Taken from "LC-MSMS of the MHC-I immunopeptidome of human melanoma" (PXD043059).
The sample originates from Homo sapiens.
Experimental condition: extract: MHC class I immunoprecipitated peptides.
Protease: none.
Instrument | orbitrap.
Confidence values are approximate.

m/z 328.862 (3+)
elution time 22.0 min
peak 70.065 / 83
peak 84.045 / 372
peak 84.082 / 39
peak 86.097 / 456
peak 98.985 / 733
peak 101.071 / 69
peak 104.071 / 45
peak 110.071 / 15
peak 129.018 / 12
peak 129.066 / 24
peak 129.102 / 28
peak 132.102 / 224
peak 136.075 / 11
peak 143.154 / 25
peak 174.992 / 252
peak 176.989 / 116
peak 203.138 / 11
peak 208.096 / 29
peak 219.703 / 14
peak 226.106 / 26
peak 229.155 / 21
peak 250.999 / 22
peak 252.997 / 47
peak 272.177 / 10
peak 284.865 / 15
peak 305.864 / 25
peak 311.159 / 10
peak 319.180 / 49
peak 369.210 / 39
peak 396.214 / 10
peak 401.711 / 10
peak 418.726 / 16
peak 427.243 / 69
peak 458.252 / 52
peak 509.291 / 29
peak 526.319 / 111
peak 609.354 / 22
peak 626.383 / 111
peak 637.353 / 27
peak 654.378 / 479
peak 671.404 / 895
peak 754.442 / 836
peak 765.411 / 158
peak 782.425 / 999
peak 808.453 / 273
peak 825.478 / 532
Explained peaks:
  132.102 y1
  203.138 y2
  526.319 b5
  654.378 b6
  427.243 b8^2
  509.291 b5-17
  637.353 b6-17
  319.180 b6-17^2
  765.411 b7-17
  418.726 b8-17^2
  626.383 a6
  84.045 imm Q-17
  86.097 imm L/I
  101.071 imm Q
Best candidate: RVRGGQQAL
ID confidence: very strong, 98%
Modifications: none | Formula: C40H73N17O12 | Calculated monoisotopic mass: 983.5625 Da | Cleavages seen: 4 of 8 | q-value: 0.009 | Protein match: Cullin-4A (CUL4A, Q13619) | Location: 328-336 | Organism: Homo sapiens | Order not fixed by the main ion series: R1-G5